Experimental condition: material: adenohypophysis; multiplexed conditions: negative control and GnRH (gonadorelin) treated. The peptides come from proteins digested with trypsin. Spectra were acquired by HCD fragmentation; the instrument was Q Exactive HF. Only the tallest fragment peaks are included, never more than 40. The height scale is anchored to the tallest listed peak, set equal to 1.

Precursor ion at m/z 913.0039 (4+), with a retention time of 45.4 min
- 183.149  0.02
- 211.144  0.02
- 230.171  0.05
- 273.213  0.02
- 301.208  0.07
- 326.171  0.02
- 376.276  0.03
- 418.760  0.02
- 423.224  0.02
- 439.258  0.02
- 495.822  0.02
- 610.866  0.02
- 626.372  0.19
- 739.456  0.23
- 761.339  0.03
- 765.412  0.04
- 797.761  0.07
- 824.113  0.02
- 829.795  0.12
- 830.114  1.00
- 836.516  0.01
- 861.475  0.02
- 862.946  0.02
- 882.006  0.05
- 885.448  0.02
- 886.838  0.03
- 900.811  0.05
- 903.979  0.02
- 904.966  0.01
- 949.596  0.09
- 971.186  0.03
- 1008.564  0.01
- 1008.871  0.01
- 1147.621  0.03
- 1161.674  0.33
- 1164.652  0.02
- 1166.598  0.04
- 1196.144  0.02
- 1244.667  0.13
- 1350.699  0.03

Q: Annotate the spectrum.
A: y1 +K[TMT6plex] = 376.276 | y4(2+) +QEK[TMT6plex] = 495.822 | y6(2+) +TE = 610.866 | y10(2+) = 862.946 | y13(2+) +PK[TMT6plex]D = 1147.621 | y13(3+) = 765.412 | y14(2+) +P = 1196.144 | y14(3+) = 797.761 | y15(2+) +P = 1244.667 | y15(3+) = 830.114 | y17(2+) +PD = 1350.699 | y17(3+) = 900.811 | b1 +[TMT6plex]-A = 301.208 | b4 +PLD = 626.372 | b5 +I = 739.456 | b6 +P = 836.516 | b7 +I = 949.596 | b9 +PD = 1161.674 | a1 = 273.213 | int. PL-CO = 183.149 | int. PL = 211.144 | int. PLD = 326.171 | int. PIPD = 423.224 | int. PLDI = 439.258 | tag ion = 230.171

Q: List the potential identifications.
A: [TMT6plex]-APLDIPIPDPPPK[TMT6plex]DDEMETEQEK[TMT6plex]K[TMT6plex] (99%)

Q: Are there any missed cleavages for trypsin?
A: Count: 2. Location: after K13 and K23.

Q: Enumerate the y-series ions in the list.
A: y1, y4, y6, y10, y13, y14, y15 and y17.

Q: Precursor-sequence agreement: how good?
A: theoretical_mz=913.0018; error=+2.3 ppm.